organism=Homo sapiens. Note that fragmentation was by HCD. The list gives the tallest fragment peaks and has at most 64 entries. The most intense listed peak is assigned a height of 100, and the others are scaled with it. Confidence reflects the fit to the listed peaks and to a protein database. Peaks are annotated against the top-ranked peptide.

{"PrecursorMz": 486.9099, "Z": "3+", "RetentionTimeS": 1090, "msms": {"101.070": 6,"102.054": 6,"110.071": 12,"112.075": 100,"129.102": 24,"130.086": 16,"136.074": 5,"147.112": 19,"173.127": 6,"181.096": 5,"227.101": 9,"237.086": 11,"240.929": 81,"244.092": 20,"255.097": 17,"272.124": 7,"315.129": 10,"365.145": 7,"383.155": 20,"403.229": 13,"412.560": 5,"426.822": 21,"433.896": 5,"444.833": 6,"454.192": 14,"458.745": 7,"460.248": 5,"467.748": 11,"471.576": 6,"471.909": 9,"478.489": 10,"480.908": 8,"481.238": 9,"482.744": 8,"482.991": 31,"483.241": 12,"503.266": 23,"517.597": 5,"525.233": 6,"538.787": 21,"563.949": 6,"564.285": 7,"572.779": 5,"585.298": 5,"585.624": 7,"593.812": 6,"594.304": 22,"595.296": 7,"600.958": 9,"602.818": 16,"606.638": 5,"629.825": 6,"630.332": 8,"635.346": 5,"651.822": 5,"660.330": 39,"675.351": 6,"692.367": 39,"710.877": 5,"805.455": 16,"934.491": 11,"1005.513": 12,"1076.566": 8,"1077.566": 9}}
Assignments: y1 at 147.112, y6 at 635.346, y7 at 692.367, y8 at 805.455, y8²⁺ at 403.229, y9 at 934.491, y9²⁺ at 467.748, y10²⁺ at 503.266, y11 at 1076.566, y11²⁺ at 538.787, y12²⁺ at 602.818, y13²⁺ at 660.330, b2 at 255.097, b3 at 383.155, b4 at 454.192, b5 at 525.233, y1-H2O at 129.102, y1-NH3 at 130.086, y9-H2O²⁺ at 458.745, y12-H2O²⁺ at 593.812, y12-NH3²⁺ at 594.304, y13-NH3²⁺ at 651.822, b2-H2O at 237.086, b3-H2O at 365.145, a1 at 112.075, a2 at 227.101, prec-H2O³⁺ at 480.908, prec-NH3³⁺ at 481.238, internal-DQ at 244.092, internal-AAE at 272.124, internal-DQA at 315.129, imm. Q at 101.070, imm. E at 102.054, y11 isotope at 1077.566
Interpretation: (+42.01)-PDQAAEIGSRGSTK 99%
PTMs: acetylation on the N-terminus
Chemical formula: C59H99N19O24
Monoisotopic mass: 1457.7110 Da
Precursor mass error: -2.2 ppm
Intensity explained: 64%
Backbone bonds with an ion: 9 of 13
Source protein: Mitochondrial import inner membrane translocase subunit TIM50 (TIMM50, Q3ZCQ8)
Measured neutral mass: 1457.708 Da
Stretches of unproven order: S9-T13